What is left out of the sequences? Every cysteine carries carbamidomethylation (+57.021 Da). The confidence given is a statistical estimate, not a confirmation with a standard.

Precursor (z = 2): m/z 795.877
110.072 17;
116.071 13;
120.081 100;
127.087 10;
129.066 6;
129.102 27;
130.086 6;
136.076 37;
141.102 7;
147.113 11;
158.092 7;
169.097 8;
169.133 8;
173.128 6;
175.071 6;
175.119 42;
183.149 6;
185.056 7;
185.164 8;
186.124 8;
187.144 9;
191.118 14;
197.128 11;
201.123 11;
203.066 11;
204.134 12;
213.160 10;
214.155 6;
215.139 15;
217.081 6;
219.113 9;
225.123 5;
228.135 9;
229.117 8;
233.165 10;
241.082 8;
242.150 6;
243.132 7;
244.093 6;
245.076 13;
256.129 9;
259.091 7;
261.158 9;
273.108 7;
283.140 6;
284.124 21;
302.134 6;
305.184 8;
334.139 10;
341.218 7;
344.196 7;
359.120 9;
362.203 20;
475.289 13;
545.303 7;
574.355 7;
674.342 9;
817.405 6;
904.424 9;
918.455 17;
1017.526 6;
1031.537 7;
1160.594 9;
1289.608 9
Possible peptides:
1. DSVEEITE(+14.02)EQLER (0.80)
2. DSVEEITEE(+14.02)QLER (0.05)
Same sequence; the site is what is uncertain.
Peak labels (top candidate): y1 = 175.119, y4 = 545.303, y5 = 674.342, y6 = 817.405, y7 = 918.455, y8 = 1031.537, b2 = 203.066, b3 = 302.134, y1-NH3 = 158.092, b2-H2O = 185.056, b3-H2O = 284.124, a2 = 175.071

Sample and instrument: Digestion was done with trypsin. Precursors were fragmented using HCD.